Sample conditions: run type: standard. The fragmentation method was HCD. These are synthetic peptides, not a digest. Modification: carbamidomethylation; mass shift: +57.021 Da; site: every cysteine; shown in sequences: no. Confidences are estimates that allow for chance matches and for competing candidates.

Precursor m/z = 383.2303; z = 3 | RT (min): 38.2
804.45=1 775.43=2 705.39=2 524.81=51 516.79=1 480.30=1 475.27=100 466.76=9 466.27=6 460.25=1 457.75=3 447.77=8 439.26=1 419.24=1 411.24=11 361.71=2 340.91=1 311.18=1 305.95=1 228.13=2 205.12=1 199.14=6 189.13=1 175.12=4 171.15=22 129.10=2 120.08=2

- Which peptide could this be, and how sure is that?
  VVQVFRLMR (prob. 99%)

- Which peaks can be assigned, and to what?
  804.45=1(y6-NH3) 775.43=2(unassigned) 705.39=2(y5-NH3) 524.81=51(y8^2) 516.79=1(unassigned) 480.30=1(unassigned) 475.27=100(y7^2) 466.76=9(y7-NH3^2) 466.27=6(unassigned) 460.25=1(unassigned) 457.75=3(unassigned) 447.77=8(unassigned) 439.26=1(unassigned) 419.24=1(y3) 411.24=11(y6^2) 361.71=2(y5^2) 340.91=1(unassigned) 311.18=1(unassigned) 305.95=1(unassigned) 228.13=2(internal VQ) 205.12=1(unassigned) 199.14=6(b2) 189.13=1(unassigned) 175.12=4(y1) 171.15=22(a2) 129.10=2(unassigned) 120.08=2(imm(F))

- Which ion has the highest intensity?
  The peak at m/z 475.27 is the ion y7^2, which here means the last 7 residues (QVFRLMR), charge 2+.